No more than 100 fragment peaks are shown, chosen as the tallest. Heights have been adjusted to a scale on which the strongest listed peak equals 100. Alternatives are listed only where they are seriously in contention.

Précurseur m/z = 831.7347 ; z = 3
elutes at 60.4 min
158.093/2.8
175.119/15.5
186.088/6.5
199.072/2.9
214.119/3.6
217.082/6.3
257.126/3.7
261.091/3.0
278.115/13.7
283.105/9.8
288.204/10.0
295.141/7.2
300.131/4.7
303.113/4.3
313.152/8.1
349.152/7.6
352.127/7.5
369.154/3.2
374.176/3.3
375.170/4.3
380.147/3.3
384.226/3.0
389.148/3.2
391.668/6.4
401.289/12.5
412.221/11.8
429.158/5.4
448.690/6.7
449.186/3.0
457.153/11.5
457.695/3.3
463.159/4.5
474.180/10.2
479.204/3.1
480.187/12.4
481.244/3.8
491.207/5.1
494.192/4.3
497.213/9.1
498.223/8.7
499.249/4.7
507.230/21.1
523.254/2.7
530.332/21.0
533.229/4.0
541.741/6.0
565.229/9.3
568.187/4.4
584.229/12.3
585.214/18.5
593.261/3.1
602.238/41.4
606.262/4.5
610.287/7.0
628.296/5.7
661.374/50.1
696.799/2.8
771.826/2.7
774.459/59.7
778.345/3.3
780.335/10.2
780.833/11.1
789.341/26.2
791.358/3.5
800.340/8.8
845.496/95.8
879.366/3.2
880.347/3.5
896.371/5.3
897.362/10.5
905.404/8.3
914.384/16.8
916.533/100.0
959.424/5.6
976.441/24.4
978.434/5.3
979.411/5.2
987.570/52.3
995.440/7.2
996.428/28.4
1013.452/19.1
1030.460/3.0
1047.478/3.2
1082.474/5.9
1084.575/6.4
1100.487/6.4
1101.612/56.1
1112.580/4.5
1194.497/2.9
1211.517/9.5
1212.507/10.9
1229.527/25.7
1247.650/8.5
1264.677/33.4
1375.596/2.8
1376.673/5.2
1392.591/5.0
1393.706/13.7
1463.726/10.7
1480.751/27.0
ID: QGNC[Propionamide]QPTNVSEYNAAALMELLR, probability 90%
Molecular formula: C104H169N31O36S2; Matched intensity: 74%; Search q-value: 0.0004; Protein: Angiomotin (AMOT, Q4VCS5); Position in protein: 644-665; Measured neutral mass: 2492.182 Da; Residues the ladder does not order: Q1-G2, P6-T7
Ion assignments: {"175.119": "y1", "288.204": "y2", "401.289": "y3", "530.332": "y4", "661.374": "y5", "774.459": "y6", "845.496": "y7", "916.533": "y8", "987.570": "y9", "1101.612": "y10", "1264.677": "y11", "1480.751": "y13", "186.088": "b2", "300.131": "b3", "474.180": "b4", "602.238": "b5", "800.340": "b7", "914.384": "b8", "1013.452": "b9", "1100.487": "b10", "1229.527": "b11", "1392.591": "b12", "1247.650": "y11-NH3", "1463.726": "y13-NH3", "283.105": "b3-NH3", "457.153": "b4-NH3", "584.229": "b5-H2O", "585.214": "b5-NH3", "896.371": "b8-H2O", "897.362": "b8-NH3", "995.440": "b9-H2O", "996.428": "b9-NH3", "1082.474": "b10-H2O", "1211.517": "b11-H2O", "1212.507": "b11-NH3", "158.093": "a2", "199.072": "int SE-H2O", "214.119": "int NV", "217.082": "int SE", "257.126": "int NAA", "261.091": "int ME", "278.115": "int YN", "295.141": "int PTN-H2O", "303.113": "int C[Propionamide]Q", "313.152": "int PTN", "349.152": "int YNA", "374.176": "int LME", "380.147": "int SEY", "412.221": "int PTNV", "494.192": "int SEYN", "628.296": "int PTNVSE"}

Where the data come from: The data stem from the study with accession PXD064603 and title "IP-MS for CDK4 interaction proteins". Sample from Homo sapiens. Sample details: strain: HEK-293T; material: cells; genotype: Flag empty vector; treatment: anti-Flag immunoprecipitation; time: 48 h after transfection; extract: Flag M2-agarose pull-down, SDS-PAGE. The protease here was trypsin. These are HCD spectra acquired on Orbitrap Fusion Lumos.